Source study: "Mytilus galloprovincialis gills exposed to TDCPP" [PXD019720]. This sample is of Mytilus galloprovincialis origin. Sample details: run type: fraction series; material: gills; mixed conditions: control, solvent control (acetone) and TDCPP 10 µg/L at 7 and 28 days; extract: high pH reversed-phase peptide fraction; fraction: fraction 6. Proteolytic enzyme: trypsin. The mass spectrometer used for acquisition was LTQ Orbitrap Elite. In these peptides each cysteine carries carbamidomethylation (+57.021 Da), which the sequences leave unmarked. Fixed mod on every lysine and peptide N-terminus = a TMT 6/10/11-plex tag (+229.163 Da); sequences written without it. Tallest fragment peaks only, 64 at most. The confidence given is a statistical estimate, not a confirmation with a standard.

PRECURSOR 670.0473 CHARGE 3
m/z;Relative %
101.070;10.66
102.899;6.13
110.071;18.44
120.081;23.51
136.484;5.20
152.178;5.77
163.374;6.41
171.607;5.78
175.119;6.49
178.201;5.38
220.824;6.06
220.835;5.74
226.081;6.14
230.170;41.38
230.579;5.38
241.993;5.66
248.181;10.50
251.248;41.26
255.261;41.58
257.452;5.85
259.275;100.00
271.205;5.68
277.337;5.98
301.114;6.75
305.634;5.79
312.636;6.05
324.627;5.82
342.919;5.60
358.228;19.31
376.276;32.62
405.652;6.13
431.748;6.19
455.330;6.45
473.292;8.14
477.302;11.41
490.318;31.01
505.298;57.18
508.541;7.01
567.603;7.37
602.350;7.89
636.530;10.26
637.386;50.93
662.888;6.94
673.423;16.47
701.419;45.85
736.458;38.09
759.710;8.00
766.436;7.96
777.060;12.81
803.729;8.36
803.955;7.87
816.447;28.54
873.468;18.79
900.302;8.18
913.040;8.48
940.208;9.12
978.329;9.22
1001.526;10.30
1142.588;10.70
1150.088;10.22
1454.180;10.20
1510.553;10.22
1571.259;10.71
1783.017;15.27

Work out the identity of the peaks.
| m/z | ion |
|---|---|
| 376.276 | y1 |
| 490.318 | y2 |
| 637.386 | y3 |
| 736.458 | y4 |
| 358.228 | b1 |
| 505.298 | b2 |
| 602.350 | b3 |
| 701.419 | b4 |
| 816.447 | b5 |
| 873.468 | b6 |
| 1001.526 | b7 |
| 473.292 | y2-NH3 |
| 477.302 | a2 |
| 673.423 | a4 |
| 301.114 | int N[Deamidated]GQ |
| 101.070 | imm(Q) |
| 120.081 | imm(F) |
| 230.170 | whole tag |

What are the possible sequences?
QFPVN[Deamidated]GQGTLVFNK (0.99)

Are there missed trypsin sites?
Count: 0.

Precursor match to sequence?
The theoretical m/z is 670.0471, which gives an error of +0.3 ppm.

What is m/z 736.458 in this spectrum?
The ion y4 gives the peak at m/z 736.458; it corresponds to the last 4 residues (VFNK), charge 1+.

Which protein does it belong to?
Cysteine dioxygenase (MGAL_10B022145, A0A8B6HPZ2), residues 31 to 44.